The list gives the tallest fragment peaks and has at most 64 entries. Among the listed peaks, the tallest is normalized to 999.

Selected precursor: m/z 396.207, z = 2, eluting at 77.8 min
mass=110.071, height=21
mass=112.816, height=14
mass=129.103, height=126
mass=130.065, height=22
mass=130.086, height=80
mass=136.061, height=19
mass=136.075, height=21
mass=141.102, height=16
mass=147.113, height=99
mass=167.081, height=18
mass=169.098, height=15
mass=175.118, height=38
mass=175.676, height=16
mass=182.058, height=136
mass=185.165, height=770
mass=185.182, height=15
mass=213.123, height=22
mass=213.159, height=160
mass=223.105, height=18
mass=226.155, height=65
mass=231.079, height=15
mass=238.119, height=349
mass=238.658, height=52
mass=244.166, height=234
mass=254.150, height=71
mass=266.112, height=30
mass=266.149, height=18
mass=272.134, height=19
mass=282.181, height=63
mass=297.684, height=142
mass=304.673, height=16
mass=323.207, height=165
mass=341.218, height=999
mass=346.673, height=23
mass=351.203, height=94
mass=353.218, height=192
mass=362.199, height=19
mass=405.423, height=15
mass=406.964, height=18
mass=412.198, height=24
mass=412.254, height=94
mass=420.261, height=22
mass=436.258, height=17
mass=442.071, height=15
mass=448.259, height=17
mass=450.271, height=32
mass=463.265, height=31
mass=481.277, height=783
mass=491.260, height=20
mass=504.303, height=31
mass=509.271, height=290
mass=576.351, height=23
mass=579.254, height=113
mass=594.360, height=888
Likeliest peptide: VLS[+79.9663]APPK (99%)
Mods: phosphorylation on S3; Formula: C33H59N8O12P; Backbone bonds with an ion: 6 of 6; Species: Homo sapiens; Order taken from the database: none
Identified fragments: {"y3": 341.218, "y6-H3PO4": 594.360, "y5-H3PO4": 481.277, "a2": 185.165, "y2": 244.166, "b4-H3PO4": 353.218, "y3-H2O": 323.207, "b2": 213.159, "y6-H3PO4^2+": 297.684, "y1-H2O": 129.103, "y5": 579.254, "y1": 147.113, "y4": 412.254, "y1-NH3": 130.086, "y2-H2O": 226.155, "b3-H3PO4": 282.181, "b5-H3PO4": 450.271, "y6^2+": 346.673, "int APP": 266.149, "int AP-CO": 141.102, "int AP": 169.098}

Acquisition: The biological material was derived from Homo sapiens. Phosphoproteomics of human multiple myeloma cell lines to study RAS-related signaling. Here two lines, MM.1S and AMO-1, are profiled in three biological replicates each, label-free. Sample details: health: multiple myeloma; strain: MM.1S; extract: phosphopeptide enrichment (Fe3+-IMAC). Proteins were digested with trypsin. These are HCD spectra acquired on Q Exactive Plus.